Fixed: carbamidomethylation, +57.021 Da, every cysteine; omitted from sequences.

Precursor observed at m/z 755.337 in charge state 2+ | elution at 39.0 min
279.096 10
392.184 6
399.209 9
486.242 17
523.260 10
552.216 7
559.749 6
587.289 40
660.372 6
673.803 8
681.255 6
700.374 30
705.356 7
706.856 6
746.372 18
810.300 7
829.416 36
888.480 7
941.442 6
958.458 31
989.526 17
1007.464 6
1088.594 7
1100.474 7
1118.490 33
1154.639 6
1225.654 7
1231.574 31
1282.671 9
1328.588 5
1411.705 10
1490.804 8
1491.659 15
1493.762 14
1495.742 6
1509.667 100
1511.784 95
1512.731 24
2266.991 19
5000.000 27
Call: YDLCEELTSSHR, 0.99
Modifications: only the fixed ones; Theoretical neutral mass: 1508.6566 Da; Intensity explained: 55%; Bonds covered: 9 of 11
Fragment ions:
279.096 b2
392.184 b3
399.209 y3
486.242 y4
552.216 b4
559.749 y9++
587.289 y5
673.803 y11++
681.255 b5
700.374 y6
810.300 b6
829.416 y7
941.442 y8-NH3
958.458 y8
1100.474 y9-H2O
1118.490 y9
1231.574 y10
1328.588 y11-H2O
1509.667 precursor

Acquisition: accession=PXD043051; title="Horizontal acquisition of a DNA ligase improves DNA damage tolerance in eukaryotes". Sample from Adineta vaga. Sample conditions: material: whole animal soluble protein extract. Digestion: trypsin. The peptides were measured on timsTOF Pro.